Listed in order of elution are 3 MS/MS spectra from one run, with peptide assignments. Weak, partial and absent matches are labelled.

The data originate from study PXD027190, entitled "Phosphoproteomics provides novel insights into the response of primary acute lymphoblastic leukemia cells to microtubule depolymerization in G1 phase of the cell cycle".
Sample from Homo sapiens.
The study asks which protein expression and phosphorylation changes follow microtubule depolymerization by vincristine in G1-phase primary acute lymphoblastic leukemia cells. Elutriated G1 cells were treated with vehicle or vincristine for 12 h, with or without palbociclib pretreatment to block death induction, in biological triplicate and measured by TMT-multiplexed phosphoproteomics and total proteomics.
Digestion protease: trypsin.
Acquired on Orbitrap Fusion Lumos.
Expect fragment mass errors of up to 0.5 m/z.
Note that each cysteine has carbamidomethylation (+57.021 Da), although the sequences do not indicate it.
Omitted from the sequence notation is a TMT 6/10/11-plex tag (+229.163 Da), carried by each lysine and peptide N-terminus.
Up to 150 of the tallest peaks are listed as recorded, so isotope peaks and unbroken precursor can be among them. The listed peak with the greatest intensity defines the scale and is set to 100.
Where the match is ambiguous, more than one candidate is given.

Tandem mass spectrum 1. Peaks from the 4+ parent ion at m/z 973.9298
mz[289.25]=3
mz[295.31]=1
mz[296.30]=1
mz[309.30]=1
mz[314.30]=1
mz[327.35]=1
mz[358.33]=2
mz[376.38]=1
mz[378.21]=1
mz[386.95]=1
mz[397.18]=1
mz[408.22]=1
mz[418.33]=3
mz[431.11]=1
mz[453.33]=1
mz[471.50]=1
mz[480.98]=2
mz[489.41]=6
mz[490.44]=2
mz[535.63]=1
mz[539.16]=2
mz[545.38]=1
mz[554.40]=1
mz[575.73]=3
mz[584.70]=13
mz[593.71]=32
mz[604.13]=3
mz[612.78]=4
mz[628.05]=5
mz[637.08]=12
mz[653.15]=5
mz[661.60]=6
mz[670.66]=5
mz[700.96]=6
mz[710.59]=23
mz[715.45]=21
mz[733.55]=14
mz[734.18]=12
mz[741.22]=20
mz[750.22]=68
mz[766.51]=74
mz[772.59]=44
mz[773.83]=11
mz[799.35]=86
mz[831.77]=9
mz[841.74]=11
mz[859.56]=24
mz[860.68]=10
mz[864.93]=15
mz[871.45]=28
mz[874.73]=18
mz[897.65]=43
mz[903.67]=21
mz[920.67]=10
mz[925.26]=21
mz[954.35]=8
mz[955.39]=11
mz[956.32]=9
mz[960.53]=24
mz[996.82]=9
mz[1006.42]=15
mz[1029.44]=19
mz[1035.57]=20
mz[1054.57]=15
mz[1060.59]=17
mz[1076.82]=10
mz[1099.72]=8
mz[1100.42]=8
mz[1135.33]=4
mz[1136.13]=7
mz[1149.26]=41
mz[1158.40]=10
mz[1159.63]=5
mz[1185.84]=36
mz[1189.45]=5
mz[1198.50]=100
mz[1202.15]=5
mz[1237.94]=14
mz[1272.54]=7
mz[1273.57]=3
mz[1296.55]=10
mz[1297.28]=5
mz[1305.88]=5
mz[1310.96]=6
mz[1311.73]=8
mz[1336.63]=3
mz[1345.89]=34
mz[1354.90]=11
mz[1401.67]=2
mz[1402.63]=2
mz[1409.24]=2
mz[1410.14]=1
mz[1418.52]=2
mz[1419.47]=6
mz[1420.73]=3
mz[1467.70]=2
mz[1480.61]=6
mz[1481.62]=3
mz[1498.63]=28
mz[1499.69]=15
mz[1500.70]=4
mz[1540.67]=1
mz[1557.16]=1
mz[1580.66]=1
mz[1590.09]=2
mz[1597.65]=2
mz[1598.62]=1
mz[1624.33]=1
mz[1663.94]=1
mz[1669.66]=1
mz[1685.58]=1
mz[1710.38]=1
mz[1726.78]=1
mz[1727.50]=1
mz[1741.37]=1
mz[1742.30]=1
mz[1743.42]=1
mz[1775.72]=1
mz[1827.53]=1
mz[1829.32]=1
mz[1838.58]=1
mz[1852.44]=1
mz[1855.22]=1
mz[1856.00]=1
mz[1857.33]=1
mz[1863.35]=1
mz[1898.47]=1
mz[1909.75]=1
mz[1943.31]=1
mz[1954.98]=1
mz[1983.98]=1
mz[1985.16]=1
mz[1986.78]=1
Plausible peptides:
#1 ARRS[+79.9663]S[+79.9663]EEVDGQHPAQEEVPESPQTSGPEAENR - 0.99
Modifications: phosphorylation on S4 and phosphorylation on S5
Calculated monoisotopic mass: 3891.6901 Da
Mass error: -0.0 ppm
Protein's organism: Homo sapiens
Peak identities: y2 289.25, y3 418.33, y4 489.41, y6 715.45, y6^2 358.33, y7 772.59, y8 859.56, y9 960.53, y9^2 480.98, y11 1185.84, y11^2 593.71, y12 1272.54, y12^2 637.08, y14 1498.63, y14^2 750.22, y20^2 1076.82, b8^2 653.15, b9^2 710.59, b14^2 955.39, b19^3 831.77, b20^3 874.73, b21^2 1354.90, b26^3 1060.59, y21-H2O^2 1136.13, b8-H3PO4^2 604.13, b9-H3PO4^2 661.60, b17-H3PO4^2 1099.72, b21-H3PO4^2 1305.88, b21-H2O^2 1345.89, b18^3 or y15^2 799.35, b18^2 or y31^3 1198.50, y23^2 or b19-H2O^2 1237.94, y4 isotope 490.44, y8 isotope 860.68, y12 isotope 1273.57, y14 isotope 1499.69

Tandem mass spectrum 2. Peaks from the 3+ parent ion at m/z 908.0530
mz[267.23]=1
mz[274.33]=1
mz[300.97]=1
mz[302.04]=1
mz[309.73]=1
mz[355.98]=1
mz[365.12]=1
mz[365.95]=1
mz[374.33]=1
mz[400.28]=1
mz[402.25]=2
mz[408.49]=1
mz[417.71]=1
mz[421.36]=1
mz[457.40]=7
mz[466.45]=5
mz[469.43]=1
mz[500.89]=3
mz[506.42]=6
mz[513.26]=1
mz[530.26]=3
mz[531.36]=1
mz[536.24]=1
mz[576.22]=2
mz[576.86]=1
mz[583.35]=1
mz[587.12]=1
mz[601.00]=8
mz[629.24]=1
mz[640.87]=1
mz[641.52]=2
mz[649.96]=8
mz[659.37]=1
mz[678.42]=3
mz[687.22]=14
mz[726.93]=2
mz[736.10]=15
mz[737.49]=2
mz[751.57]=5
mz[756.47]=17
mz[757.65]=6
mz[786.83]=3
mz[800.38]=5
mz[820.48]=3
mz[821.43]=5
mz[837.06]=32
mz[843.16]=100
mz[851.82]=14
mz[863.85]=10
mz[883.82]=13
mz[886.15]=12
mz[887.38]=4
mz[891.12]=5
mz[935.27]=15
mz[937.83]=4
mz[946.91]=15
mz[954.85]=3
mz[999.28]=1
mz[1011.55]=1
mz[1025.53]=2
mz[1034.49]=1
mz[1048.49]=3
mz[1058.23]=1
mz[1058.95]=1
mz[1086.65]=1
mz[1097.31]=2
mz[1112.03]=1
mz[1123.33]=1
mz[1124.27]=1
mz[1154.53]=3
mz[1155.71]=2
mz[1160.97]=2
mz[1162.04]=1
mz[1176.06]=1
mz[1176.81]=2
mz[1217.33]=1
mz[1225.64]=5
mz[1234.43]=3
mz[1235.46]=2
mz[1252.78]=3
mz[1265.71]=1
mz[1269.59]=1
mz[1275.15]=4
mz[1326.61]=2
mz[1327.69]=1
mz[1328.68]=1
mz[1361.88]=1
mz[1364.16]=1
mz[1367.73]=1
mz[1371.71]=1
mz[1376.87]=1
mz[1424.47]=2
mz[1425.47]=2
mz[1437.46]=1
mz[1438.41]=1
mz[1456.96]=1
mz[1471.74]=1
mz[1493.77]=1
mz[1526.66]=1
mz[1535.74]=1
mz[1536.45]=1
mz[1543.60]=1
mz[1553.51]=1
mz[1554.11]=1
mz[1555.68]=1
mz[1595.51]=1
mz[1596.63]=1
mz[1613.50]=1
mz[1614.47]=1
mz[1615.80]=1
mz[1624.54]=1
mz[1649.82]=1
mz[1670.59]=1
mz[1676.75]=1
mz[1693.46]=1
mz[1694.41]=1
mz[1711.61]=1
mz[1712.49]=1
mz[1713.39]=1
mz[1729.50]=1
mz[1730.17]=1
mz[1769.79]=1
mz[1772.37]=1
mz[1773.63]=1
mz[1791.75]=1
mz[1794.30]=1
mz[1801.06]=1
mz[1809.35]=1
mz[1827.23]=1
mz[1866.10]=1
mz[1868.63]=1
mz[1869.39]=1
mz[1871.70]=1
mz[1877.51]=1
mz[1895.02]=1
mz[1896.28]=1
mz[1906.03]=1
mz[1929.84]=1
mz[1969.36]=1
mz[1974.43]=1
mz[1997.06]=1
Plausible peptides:
#1 TLRES[+79.9663]DSAEGDEAES[+79.9663]PEQQVR - 0.50
#2 T[+79.9663]LRESDSAEGDEAES[+79.9663]PEQQVR - 0.35
#3 TLRESDS[+79.9663]AEGDEAES[+79.9663]PEQQVR - 0.10
The doubt is over which residue is modified.
Protein's organism: Homo sapiens
Peak identities (first sequence): y4 530.26, y6 756.47, b6^2 506.42, b9^2 649.96, b10^2 678.42, b11^2 736.10, b12^2 800.38, b17^2 1097.31, b18^2 1160.97, y9-H3PO4 1025.53, y10-H3PO4 1154.53, y10-H2O 1234.43, y12-H3PO4 1326.61, b6-H3PO4^2 457.40, b7-H3PO4^2 500.89, b9-H3PO4^2 601.00, b11-H3PO4^2 687.22, b11-H2O^2 726.93, b12-H3PO4^2 751.57, b13-H3PO4^2 786.83, b14-H3PO4^2 851.82, b15-H3PO4^2 935.27, b20-H3PO4^2 1225.64, y4 isotope 531.36, y6 isotope 757.65, y10-H3PO4 isotope 1155.71, y10-H2O isotope 1235.46, y12-H3PO4 isotope 1327.69

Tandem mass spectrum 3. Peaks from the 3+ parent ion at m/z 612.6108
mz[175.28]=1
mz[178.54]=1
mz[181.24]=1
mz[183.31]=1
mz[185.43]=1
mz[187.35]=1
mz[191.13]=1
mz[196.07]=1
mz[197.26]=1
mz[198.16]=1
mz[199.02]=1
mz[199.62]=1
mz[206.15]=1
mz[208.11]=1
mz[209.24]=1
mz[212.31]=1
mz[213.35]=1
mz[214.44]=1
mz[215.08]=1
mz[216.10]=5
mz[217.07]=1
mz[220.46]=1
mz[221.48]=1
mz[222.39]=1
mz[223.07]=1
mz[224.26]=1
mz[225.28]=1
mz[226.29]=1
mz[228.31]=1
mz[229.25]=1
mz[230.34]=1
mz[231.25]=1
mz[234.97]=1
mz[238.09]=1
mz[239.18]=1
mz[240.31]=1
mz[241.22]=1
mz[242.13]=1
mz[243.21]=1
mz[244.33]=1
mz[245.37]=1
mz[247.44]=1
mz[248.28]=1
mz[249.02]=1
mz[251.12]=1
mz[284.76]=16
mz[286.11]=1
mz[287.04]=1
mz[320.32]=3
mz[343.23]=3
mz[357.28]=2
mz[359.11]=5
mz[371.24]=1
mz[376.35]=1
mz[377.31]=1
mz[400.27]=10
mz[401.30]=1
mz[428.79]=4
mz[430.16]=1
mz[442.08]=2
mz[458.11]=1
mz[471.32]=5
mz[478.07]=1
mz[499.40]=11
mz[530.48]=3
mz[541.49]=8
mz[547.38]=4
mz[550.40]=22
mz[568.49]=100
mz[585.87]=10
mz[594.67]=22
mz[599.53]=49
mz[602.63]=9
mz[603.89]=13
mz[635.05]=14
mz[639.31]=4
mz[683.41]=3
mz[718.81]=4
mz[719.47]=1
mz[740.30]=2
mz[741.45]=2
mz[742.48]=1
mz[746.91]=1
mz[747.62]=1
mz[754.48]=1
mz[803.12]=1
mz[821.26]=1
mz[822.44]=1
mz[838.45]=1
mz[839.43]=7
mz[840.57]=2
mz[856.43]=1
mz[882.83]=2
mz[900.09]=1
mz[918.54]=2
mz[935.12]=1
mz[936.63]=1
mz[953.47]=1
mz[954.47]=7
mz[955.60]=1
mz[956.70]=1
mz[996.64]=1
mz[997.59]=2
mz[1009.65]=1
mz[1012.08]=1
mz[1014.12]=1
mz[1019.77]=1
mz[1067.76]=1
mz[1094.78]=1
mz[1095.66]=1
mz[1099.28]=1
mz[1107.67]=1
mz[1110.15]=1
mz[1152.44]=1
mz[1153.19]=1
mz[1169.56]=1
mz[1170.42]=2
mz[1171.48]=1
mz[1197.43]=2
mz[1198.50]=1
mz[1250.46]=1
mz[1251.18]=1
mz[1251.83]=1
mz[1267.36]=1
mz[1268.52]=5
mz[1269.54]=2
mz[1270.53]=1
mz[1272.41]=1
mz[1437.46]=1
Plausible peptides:
#1 TLS[+79.9663]EVDY[+79.9663]APAGPAR - 0.75
#2 T[+79.9663]LSEVDY[+79.9663]APAGPAR - 0.25
The doubt is over which residue is modified.
Protein's organism: Homo sapiens
Peak identities (first sequence): y3 343.23, y4 400.27, y5 471.32, y6 568.49, y6^2 284.76, y7 639.31, y7^2 320.32, y9 997.59, y9^2 499.40, b5 839.43, b6 954.47, b7 1197.43, b7^2 599.53, b8 1268.52, b8^2 635.05, b9^2 683.41, b10^2 718.81, b5-H3PO4 741.45, b6-H3PO4^2 428.79, b8-H3PO4^2 585.87, b7-H3PO4^2 or y6-H2O 550.40, y4 isotope 401.30, b5-H3PO4 isotope 742.48, b5 isotope 840.57, b6 isotope 955.60, b7 isotope 1198.50, b8 isotope 1269.54